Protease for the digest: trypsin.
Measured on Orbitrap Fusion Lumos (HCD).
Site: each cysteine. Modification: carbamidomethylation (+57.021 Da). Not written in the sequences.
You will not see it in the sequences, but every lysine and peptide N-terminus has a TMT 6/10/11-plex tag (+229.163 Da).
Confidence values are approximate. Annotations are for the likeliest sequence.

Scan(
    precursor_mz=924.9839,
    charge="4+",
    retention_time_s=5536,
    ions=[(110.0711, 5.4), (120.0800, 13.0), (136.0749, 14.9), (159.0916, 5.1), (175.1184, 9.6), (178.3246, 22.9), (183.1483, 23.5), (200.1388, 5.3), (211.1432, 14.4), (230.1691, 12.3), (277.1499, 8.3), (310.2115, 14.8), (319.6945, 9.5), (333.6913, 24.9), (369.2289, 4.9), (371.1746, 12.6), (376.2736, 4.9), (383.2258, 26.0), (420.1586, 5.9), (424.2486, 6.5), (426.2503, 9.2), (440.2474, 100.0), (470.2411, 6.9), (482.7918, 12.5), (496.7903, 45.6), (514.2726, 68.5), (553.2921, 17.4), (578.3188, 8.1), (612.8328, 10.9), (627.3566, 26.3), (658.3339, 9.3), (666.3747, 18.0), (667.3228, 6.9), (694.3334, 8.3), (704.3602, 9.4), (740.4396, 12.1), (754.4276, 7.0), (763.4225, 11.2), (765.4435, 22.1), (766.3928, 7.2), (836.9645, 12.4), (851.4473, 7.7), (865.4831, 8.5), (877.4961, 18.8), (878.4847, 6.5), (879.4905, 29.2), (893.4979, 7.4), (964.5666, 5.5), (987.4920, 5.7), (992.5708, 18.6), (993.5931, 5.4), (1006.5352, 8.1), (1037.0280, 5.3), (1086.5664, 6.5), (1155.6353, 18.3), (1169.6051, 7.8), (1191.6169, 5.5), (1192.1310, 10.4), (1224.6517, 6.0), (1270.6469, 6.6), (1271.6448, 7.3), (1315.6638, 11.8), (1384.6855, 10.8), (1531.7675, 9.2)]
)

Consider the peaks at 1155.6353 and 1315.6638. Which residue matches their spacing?
The gap amounts to 160.0285; the matching residue is cysteine (C) with carbamidomethylation at residue mass 160.0306.

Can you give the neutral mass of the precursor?
The neutral mass is 3695.906 Da, from (m/z − 1.00728) × 4.

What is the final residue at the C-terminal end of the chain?
Residue: arginine (R).

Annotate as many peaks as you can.
175.1184 -> y1 +R, 514.2726 -> y5, 627.3566 -> y6 +L, 740.4396 -> y7 +L, 877.4961 -> y8 +H, 1006.5352 -> y9 +E, 1169.6051 -> y10 +Y, 1270.6469 -> y11 +T, 1384.6855 -> y12 +N, 1531.7675 -> y13 +F, 987.4920 -> y18^2, 1037.0280 -> y19^2 +V, 1086.5664 -> y20^2 +V, 1271.6448 -> y23^2 +CPI, 424.2486 -> b2 +GH, 553.2921 -> b3 +E, 277.1499 -> b3^2, 666.3747 -> b4 +L, 333.6913 -> b4^2, 765.4435 -> b5 +V, 383.2258 -> b5^2, 879.4905 -> b6 +N, 440.2474 -> b6^2, 992.5708 -> b7 +I, 496.7903 -> b7^2, 1155.6353 -> b8 +Y, 578.3188 -> b8^2, 1315.6638 -> b9 +C, 658.3339 -> b9^2, 183.1483 -> int. PI-CO, 211.1432 -> int. PI, 310.2115 -> int. PIV, 371.1746 -> int. CPI, 470.2411 -> int. CPIV, 110.0711 -> immonium H, 120.0800 -> immonium F, 136.0749 -> immonium Y, 230.1691 -> cleaved tag

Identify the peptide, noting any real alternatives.
GHELVNIYCPIVVSNAGLFNTYEHLLPGNAR, probability 99%

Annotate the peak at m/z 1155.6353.
Assignment for m/z 1155.6353: b8, i.e. the first 8 residues (GHELVNIY), charge 1+.

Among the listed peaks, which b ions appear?
b2, b3, b4, b5, b6, b7, b8 and b9.

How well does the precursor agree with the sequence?
Error in ppm: -0.5 (calculated m/z 924.9844).

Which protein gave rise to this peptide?
All-trans-retinol 13,14-reductase (RETSAT, Q6NUM9), residues 339 to 369.